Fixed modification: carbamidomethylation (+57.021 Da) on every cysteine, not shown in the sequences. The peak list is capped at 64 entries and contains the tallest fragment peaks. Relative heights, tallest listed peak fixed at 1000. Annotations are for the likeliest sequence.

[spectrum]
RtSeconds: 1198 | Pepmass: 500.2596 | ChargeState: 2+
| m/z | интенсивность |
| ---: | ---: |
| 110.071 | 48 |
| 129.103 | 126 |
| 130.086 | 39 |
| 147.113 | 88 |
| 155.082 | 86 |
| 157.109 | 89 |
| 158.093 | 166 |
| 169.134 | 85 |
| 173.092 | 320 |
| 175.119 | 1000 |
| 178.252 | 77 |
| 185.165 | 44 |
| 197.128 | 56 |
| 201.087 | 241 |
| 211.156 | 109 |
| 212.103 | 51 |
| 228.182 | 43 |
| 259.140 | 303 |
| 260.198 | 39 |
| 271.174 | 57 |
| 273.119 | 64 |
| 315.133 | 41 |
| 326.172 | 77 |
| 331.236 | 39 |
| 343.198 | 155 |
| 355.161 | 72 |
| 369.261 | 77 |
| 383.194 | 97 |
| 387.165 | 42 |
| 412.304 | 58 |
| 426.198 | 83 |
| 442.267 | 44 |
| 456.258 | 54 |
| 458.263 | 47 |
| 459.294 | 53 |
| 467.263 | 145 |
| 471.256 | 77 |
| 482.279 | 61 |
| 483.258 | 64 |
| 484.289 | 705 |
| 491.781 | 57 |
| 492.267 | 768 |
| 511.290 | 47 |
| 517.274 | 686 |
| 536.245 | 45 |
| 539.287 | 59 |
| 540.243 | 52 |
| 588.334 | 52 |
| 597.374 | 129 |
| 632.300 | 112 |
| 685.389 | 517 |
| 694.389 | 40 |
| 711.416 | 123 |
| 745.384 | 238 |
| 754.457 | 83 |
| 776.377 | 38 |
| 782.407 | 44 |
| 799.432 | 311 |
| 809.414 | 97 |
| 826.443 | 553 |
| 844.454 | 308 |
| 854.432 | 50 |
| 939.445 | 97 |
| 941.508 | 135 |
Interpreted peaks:
- y1 +K, 147.113
- y2 +L, 260.198
- y3 +A, 331.236
- y4 +Q, 459.294
- y5 +E, 588.334
- y6 +P, 685.389
- y6++, 343.198
- y7 +N, 799.432
- b2 +AE, 201.087
- b3 +N, 315.133
- y1-H2O, 129.103
- y1-NH3, 130.086
- y4-NH3, 442.267
- y7-NH3, 782.407
- a2, 173.092
- int PEQ, 355.161
- int PEQA, 426.198
- int PEQAL, 539.287
Leading candidate: AENPEQALK
P(correct): 99%
Not ruled out: none
Matched intensity: 24%
Bonds covered: 7 of 8
Neutral mass: 998.505 Da
Another precursor seems to contribute: RVIDLNDR, charge 2, m/z 500.78; its peaks: y1 175.119, b3 369.261, b4 484.289, y4 517.274, b5 597.374, y5 632.300, b6 711.416, y6 745.384, b7 826.443, y7 844.454

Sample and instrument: The analysed material came from Moorella thermoacetica ATCC 39073. Sample conditions: strain: ATCC 39073. Protein digestion was performed with trypsin. MS instrument: Orbitrap Fusion Lumos | fragmentation: HCD.